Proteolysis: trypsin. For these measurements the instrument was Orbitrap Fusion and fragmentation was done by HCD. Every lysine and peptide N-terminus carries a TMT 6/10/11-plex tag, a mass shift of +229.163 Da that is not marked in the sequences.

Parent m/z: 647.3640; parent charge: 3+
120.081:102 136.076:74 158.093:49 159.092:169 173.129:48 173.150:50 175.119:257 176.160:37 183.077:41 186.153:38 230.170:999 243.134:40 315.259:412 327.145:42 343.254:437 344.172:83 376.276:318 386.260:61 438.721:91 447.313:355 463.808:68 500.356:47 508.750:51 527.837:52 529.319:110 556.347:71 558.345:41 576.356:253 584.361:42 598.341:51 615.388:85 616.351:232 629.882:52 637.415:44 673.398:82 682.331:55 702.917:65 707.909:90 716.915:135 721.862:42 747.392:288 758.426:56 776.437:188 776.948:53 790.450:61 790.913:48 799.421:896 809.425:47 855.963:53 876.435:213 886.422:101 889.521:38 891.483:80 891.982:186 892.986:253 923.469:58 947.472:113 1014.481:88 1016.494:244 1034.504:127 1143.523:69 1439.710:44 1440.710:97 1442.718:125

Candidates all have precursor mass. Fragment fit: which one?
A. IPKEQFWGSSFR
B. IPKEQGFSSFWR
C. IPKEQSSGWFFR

B: IPKEQGFSSFWR. Totals of matched b and y ions: 8 for A, 14 for B and 8 for C.

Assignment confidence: very strong, 99%
Matched peaks: [(175.119, "y1"), (682.331, "y5"), (886.422, "y7"), (1014.481, "y8"), (1143.523, "y9"), (799.421, "y11 2+"), (343.254, "b1"), (463.808, "b4 2+"), (527.837, "b5 2+"), (556.347, "b6 2+"), (629.882, "b7 2+"), (673.398, "b8 2+"), (716.915, "b9 2+"), (790.450, "b10 2+"), (158.093, "y1-NH3"), (344.172, "y2-NH3"), (790.913, "y11-NH3 2+"), (707.909, "b9-H2O 2+"), (315.259, "a1"), (584.361, "PKE internal"), (120.081, "immonium F"), (159.092, "immonium W"), (230.170, "cleaved tag")]